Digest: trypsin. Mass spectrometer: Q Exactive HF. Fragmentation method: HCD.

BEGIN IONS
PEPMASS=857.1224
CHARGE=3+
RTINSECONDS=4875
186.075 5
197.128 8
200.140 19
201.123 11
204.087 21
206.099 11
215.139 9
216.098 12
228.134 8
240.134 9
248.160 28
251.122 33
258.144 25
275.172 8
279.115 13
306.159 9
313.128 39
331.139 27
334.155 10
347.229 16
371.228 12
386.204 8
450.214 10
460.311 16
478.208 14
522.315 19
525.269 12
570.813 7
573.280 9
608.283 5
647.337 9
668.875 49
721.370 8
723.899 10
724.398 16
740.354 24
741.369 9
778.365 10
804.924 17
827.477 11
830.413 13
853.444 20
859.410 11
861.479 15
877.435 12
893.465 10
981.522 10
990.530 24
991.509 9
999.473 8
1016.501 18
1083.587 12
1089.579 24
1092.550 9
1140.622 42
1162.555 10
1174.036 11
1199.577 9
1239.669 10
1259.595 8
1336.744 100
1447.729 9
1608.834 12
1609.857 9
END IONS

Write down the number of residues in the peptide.
Residues: 25.

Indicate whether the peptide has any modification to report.
Negative.

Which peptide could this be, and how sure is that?
GSWFLTGVLGSQPVGGQAHMVLVTK
Confidence: 99%

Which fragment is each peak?
int PV at 197.128, int VT at 201.123, int LT at 215.139, int SQ at 216.098, int TGV-H2O at 240.134, y2 at 248.160, int TGV at 258.144, int WF-CO at 306.159, b3-H2O at 313.128, b3 at 331.139, int WF at 334.155, y3 at 347.229, int LTGV at 371.228, int LGSQ at 386.204, a4 at 450.214, y4 at 460.311, b4 at 478.208, y11²⁺ at 570.813, b5-H2O at 573.280, y13²⁺ at 668.875, y14-H2O²⁺ at 723.899, y14-NH3²⁺ at 724.398, y16²⁺ at 804.924, y7 at 827.477, b8-H2O at 830.413, y17²⁺ at 861.479, y20-NH3²⁺ at 981.522, y10 at 1083.587, y11 at 1140.622, y12 at 1239.669, y13 at 1336.744, y16 at 1608.834

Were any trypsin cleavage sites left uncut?
There are none.

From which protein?
Vitamin K-dependent protein Z (PROZ, P22891), residues 363 to 387.

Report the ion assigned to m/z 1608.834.
m/z: 1608.834 | Ion: y16 | Description: the last 16 residues (GSQPVGGQAHMVLVTK), charge 1+